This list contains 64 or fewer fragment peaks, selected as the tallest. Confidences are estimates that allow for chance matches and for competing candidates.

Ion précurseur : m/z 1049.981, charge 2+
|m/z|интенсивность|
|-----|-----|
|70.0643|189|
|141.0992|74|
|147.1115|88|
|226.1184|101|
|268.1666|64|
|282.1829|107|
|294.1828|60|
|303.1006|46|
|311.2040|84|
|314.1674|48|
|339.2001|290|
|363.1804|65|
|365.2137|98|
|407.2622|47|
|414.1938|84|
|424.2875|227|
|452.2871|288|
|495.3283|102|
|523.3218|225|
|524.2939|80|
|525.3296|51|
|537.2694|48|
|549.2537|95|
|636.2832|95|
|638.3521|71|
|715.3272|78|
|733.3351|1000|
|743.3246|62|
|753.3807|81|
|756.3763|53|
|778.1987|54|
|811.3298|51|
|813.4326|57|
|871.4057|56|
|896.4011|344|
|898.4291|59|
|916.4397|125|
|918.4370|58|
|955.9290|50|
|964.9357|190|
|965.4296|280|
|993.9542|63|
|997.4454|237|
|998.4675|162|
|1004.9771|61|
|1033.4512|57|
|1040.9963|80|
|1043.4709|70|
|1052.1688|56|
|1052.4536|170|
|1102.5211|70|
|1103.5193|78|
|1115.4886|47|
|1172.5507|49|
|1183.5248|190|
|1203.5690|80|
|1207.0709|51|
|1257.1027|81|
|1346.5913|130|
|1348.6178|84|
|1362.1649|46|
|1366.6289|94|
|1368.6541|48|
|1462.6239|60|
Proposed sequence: LGPALADDYWTYPSGETDK
Assignment confidence: 0.99
Other possibilities: none
Modified residues: none
Formula: C95H135N21O33
Matched intensity: 66%
Taxon: Methylotuvimicrobium alcaliphilum
Measured neutral mass: 2097.947 Da
Peak labels: 733.34 = y7, 896.40 = y8, 339.20 = b4, 452.29 = b5, 965.43 = y17++ M+1, 997.45 = y9, 523.32 = b6, 1183.52 = y10, 964.94 = y17++, 70.06 = immonium P, 1346.59 = y11, 916.44 = b9, 282.18 = int. PAL, 495.33 = a6, 226.12 = int. GPA, 549.25 = y5, 636.28 = y6, 1366.63 = b12, 147.11 = y1, 1348.62 = b12-H2O, 753.38 = b8, 1203.57 = b11, 715.33 = y7-H2O, 1103.52 = b10 M+1, 638.35 = b7, 1102.52 = b10, 268.17 = b3, 898.43 = b9-H2O, 955.93 = y17-H2O++

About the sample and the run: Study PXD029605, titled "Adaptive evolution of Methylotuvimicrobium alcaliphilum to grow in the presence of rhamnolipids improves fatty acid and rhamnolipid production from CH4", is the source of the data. Biological source: Methylotuvimicrobium alcaliphilum 20Z. Sample conditions: material: cells; medium: Pi medium with methane. The digestion used trypsin. Data acquired on 6550 iFunnel Q-TOF LC/MS.